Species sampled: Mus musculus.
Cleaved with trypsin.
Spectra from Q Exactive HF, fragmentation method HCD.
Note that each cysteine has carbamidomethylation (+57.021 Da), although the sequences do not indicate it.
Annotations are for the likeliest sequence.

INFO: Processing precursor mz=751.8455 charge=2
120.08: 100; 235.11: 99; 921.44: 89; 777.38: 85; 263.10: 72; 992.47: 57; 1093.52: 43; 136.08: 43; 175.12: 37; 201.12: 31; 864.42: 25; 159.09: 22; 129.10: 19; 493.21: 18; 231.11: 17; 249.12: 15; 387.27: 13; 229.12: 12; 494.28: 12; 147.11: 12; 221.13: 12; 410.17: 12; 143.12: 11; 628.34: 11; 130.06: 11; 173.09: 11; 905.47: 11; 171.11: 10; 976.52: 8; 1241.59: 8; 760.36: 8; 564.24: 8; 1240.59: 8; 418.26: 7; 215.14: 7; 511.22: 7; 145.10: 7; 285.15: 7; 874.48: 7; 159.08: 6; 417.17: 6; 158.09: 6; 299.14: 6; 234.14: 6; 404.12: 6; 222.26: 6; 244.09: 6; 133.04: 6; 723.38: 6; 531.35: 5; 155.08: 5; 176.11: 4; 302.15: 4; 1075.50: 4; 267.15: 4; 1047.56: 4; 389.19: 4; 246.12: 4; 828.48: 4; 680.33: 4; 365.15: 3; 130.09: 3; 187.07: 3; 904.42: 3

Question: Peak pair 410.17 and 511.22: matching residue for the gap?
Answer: The distance between the peaks is 101.05, which fits the residue mass of threonine (T), 101.05.

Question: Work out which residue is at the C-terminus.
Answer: Arginine (R)

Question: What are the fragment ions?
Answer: 175.12 [y1+ +R] | 777.38 [y7+] | 389.19 [y7++] | 864.42 [y8+ +S] | 921.44 [y9+ +G] | 992.47 [y10+ +A] | 1093.52 [y11+ +T] | 1240.59 [y12+ +F] | 263.10 [b2+ +DF] | 410.17 [b3+ +F] | 511.22 [b4+ +T] | 158.09 [y1-NH3+] | 760.36 [y7-NH3+] | 1075.50 [y11-H2O+] | 493.21 [b4-H2O+] | 564.24 [b5-H2O+] | 235.11 [a2+] | 145.10 [internal TA-CO] | 155.08 [internal PG] | 159.08 [internal GE-CO] | 173.09 [internal TA] | 187.07 [internal GE] | 221.13 [internal FT-CO] | 231.11 [internal FT-H2O] | 249.12 [internal FT] | 299.14 [internal GSPG] | 120.08 [immonium F] | 1241.59 [y12+ M+1]

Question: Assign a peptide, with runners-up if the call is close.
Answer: DFFTAGSPGETAFR
Confidence: 0.99
Not ruled out: none

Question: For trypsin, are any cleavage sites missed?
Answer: No.